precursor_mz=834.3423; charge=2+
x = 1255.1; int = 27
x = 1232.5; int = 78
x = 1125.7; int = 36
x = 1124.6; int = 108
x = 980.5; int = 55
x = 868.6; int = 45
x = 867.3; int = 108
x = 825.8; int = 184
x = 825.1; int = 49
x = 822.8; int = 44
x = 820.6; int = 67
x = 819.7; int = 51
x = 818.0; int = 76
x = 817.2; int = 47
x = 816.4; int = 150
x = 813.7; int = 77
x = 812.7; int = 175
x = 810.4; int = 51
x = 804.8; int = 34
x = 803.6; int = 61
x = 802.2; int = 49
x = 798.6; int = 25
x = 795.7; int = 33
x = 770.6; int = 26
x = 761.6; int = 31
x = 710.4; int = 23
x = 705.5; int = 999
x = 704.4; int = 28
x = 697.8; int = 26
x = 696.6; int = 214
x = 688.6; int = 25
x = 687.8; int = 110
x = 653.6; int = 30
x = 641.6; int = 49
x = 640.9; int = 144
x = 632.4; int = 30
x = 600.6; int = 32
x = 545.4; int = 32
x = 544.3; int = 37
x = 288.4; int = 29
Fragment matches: 544.3 -> b4, 640.9 -> y12++, 696.6 -> y13-H2O++, 705.5 -> y13++, 810.4 -> y7, 867.3 -> y8, 980.5 -> y9, 1124.6 -> y11, 1125.7 -> y11 iso1, 1232.5 -> b12
Match: [Ammonia-loss]-C[Carbamidomethyl]DERGSLGTSGETC[Carbamidomethyl]R
Chance of being right: 99%
PTMs: ammonia loss on the N-terminus, carbamidomethylation on C1 and carbamidomethylation on C14
Protein's organism: Mus musculus
Observed mass: 1666.670 Da

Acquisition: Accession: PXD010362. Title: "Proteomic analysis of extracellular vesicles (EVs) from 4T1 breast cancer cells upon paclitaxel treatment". Sample species: Mus musculus. The study asks how chemotherapy changes the protein cargo of extracellular vesicles released by mouse 4T1 breast cancer cells. Cells were treated for 72 h with paclitaxel or its vehicle, cremophor, and EVs were isolated by ultracentrifugation for proteomics. Two acquisition batches each hold paired paclitaxel and vehicle samples. Recorded for this sample: strain: 4T1; material: extracellular vesicles; treatment: vehicle (cremophor); time: 72 h; medium: EV-depleted medium with 5% FBS. Spectrometer: LTQ Orbitrap Elite. Expect fragment mass errors of up to 0.5 m/z.